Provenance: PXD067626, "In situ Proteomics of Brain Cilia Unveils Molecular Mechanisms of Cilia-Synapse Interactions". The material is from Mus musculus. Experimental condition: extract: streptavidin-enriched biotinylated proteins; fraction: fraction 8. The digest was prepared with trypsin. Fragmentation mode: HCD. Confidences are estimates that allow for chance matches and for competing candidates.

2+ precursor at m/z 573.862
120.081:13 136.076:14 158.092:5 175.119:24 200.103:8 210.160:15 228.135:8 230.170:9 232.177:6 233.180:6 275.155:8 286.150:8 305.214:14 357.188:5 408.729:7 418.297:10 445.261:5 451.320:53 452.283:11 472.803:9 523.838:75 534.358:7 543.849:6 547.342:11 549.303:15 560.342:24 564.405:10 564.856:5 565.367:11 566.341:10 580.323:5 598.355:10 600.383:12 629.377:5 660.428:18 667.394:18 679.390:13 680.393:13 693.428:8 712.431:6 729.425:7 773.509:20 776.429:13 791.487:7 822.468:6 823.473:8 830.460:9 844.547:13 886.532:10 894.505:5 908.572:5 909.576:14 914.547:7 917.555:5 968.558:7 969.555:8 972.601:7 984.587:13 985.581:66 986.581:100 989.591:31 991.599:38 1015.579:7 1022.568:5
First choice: (+304.21)-LELLAQR - firm, 99%
Modified residues: a TMTpro tag on the N-terminus
Formula: C45[13C]7H92N12[15N]2O14
Calculated monoisotopic mass: 1145.7093 Da
Share of listed intensity explained: 17%
Bond coverage: 6 of 6
Species: Mus musculus
Precursor neutral mass: 1145.709 Da
Ion assignments:
120.081 13 ?
136.076 14 ?
158.092 5 y1-NH3
175.119 24 y1
200.103 8 ?
210.160 15 ?
228.135 8 ?
230.170 9 ?
232.177 6 ?
233.180 6 ?
275.155 8 ?
286.150 8 y2-NH3
305.214 14 tag ion
357.188 5 y3-NH3
408.729 7 ?
418.297 10 b1
445.261 5 ?
451.320 53 ?
452.283 11 ?
472.803 9 ?
523.838 75 ?
534.358 7 ?
543.849 6 ?
547.342 11 b2
549.303 15 ?
560.342 24 ?
564.405 10 ?
564.856 5 parent-H2O^2
565.367 11 ?
566.341 10 ?
580.323 5 ?
598.355 10 ?
600.383 12 y5
629.377 5 ?
660.428 18 b3
667.394 18 ?
679.390 13 ?
680.393 13 ?
693.428 8 ?
712.431 6 ?
729.425 7 y6
773.509 20 b4
776.429 13 ?
791.487 7 ?
822.468 6 ?
823.473 8 ?
830.460 9 ?
844.547 13 b5
886.532 10 ?
894.505 5 ?
908.572 5 ?
909.576 14 ?
914.547 7 ?
917.555 5 ?
968.558 7 ?
969.555 8 ?
972.601 7 b6
984.587 13 ?
985.581 66 ?
986.581 100 ?
989.591 31 ?
991.599 38 ?
1015.579 7 ?
1022.568 5 ?